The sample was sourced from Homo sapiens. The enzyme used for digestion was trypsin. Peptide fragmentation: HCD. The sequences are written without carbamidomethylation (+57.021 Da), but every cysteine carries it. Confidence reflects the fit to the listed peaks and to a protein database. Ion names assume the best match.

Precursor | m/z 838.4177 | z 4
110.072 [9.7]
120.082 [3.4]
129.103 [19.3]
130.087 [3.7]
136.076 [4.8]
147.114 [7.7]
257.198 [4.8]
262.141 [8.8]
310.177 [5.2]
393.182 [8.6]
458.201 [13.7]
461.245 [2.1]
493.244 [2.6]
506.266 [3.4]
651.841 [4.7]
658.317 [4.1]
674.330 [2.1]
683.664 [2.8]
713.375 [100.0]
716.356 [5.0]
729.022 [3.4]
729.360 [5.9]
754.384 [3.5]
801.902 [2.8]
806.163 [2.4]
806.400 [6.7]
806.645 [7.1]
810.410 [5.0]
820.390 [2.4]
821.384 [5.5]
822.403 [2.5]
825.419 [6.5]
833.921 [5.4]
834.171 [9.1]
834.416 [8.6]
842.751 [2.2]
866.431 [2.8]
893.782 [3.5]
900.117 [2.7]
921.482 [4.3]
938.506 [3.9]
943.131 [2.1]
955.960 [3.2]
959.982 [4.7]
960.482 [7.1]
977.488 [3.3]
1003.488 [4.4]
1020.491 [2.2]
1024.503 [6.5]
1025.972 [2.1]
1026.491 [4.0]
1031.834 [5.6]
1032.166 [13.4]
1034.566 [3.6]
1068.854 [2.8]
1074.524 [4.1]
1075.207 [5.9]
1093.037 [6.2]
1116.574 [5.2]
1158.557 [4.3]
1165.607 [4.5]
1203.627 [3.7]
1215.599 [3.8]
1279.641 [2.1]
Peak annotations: 129.103 b2²⁺, 1032.166 y26³⁺ isotope, 110.072 imm(H), 834.171 p-NH3⁴⁺ isotope, 262.141 y2, 834.416 p-NH3⁴⁺ 2nd isotope, 393.182 y3, 147.114 y1, 960.482 y16²⁺ isotope, 1024.503 b17²⁺, 825.419 y7, 1093.037 y18²⁺, 729.360 y18³⁺ isotope, 1031.834 y26³⁺, 833.921 p-NH3⁴⁺, 810.410 b14²⁺, 716.356 b12²⁺, 136.076 imm(Y), 257.198 b2, 959.982 y16²⁺, 651.841 b11²⁺, 1165.607 b10, 1158.557 y19²⁺, 921.482 b8, 1074.524 y27³⁺, 938.506 y8, 1203.627 y10, 130.087 y1-NH3, 1034.566 b9, 754.384 y6, 729.022 y18³⁺, 506.266 y4, 120.082 imm(F), 955.960 b16²⁺, 801.902 y13²⁺, 493.244 internal-KYSN, 461.245 b8²⁺
Best hit: KKYSNSNVIMHETSQYHVQHLATFIMDK picked at isotope +1 (favoured); or KKYSNSNVIMHETSQ(+0.98)YHVQHLATFIMDK (outside chance); or KKYSNSNVIMHETSQYHVQ(+0.98)HLATFIMDK (outside chance)
Precursor neutral mass: 3349.642 Da (M+1 peak)